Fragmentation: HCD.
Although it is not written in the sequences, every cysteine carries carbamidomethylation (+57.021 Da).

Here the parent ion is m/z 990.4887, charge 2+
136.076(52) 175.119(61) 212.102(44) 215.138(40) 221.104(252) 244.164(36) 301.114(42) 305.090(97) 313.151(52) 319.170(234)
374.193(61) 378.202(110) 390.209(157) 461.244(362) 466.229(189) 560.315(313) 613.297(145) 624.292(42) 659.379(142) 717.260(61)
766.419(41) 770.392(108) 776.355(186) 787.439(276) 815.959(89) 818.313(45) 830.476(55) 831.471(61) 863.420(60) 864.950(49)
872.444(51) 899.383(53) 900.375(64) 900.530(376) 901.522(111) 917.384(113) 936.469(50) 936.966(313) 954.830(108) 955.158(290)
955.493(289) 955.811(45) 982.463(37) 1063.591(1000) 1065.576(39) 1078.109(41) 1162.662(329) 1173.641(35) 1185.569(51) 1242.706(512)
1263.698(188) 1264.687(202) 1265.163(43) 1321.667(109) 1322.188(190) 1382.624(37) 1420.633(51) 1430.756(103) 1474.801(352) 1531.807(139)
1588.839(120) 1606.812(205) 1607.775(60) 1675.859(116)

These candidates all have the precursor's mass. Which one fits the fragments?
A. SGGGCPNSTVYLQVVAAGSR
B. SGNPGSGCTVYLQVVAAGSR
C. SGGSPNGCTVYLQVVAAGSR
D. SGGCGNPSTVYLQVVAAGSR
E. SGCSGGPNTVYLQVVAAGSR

E, peptide SGCSGGPNTVYLQVVAAGSR.

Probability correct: 0.99
Fragment annotation: 175.119 = y1 | 319.170 = y3 | 390.209 = y4 | 461.244 = y5 | 560.315 = y6 | 659.379 = y7 | 787.439 = y8 | 900.530 = y9 | 1063.591 = y10 | 1162.662 = y11 | 1263.698 = y12 | 1474.801 = y14 | 1531.807 = y15 | 766.419 = y15++ | 1588.839 = y16 | 1675.859 = y17 | 305.090 = b3 | 717.260 = b8 | 818.313 = b9 | 917.384 = b10 | 1420.633 = b14 | 899.383 = b10-H2O | 212.102 = PN internal | 313.151 = PNT internal | 136.076 = imm(Y)